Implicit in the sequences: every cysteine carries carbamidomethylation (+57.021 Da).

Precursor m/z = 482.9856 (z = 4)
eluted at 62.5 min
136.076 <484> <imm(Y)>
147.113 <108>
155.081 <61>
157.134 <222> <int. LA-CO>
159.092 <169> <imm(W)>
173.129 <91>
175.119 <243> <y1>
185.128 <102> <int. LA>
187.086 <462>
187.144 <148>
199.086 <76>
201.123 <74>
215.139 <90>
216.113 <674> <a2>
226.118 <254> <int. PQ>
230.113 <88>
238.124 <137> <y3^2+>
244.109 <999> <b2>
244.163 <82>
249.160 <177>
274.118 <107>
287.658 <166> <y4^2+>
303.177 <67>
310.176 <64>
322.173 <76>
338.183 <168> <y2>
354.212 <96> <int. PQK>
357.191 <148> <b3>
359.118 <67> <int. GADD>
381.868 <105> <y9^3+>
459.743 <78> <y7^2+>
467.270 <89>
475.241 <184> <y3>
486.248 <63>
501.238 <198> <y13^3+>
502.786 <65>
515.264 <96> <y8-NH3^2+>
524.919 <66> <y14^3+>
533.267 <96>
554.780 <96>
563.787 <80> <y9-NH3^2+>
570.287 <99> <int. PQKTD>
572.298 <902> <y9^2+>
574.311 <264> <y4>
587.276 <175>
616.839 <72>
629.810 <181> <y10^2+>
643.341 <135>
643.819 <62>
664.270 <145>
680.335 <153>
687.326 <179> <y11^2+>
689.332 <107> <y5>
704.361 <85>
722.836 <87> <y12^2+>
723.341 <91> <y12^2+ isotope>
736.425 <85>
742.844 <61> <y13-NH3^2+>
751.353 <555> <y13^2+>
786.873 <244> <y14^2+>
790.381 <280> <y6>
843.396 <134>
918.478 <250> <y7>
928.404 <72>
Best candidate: GWLAGADDPQKTDVHYR
Probability: 0.99
Calculated monoisotopic mass: 1927.9177 Da
Error: -2.3 ppm
Explained intensity: 71%
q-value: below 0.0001
Protein's organism: Nematostella vectensis
Observed mass: 1927.913 Da
Stretches of unproven order: G1-W2, P9-Q10

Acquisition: Material from Nematostella vectensis was analysed. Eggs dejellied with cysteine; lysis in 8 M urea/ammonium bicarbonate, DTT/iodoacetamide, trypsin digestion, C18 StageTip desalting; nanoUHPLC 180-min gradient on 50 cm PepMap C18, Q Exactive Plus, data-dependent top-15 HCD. Digest: trypsin. Spectra were acquired by HCD fragmentation.